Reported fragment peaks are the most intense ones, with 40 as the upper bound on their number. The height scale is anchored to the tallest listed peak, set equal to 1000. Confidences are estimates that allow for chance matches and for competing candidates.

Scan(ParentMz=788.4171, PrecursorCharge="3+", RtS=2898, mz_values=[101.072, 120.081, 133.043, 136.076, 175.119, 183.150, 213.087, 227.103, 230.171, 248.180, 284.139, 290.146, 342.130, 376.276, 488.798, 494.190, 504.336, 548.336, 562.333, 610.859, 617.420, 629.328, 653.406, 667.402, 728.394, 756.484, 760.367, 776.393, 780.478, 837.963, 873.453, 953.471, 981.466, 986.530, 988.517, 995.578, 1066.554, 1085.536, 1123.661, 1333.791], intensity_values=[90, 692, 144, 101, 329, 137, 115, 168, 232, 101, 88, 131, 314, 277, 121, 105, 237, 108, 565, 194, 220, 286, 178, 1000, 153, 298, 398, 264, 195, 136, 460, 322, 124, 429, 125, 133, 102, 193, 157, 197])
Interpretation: (tmt)-ASDEQIPDPWSQYLQK(tmt) (prob. 99%)
Modifications: a TMT 6/10/11-plex tag on the N-terminus and a TMT 6/10/11-plex tag on K16
Calculated mass: 2362.2211 Da
Mass error: +3.6 ppm
Protein match: Trafficking protein particle complex subunit 8 (Trappc8, F1M9W9)
Measured neutral mass: 2362.229 Da
Ions assigned: b6 873.453, b5 760.367, b7-NH3 953.471, y1 376.276, y2 504.336, tag ion 230.171, y3 617.420, y4 780.478, b8 1085.536, y6 995.578, y14(2+) 988.517, immonium Y 136.076, immonium Q 101.072

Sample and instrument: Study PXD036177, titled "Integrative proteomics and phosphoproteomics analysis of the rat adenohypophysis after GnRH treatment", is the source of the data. The sample originates from Rattus norvegicus. Sample conditions: material: adenohypophysis; multiplexed conditions: negative control and GnRH (gonadorelin) treated. Digestion enzyme: trypsin. MS/MS on Q Exactive HF, fragmentation by HCD.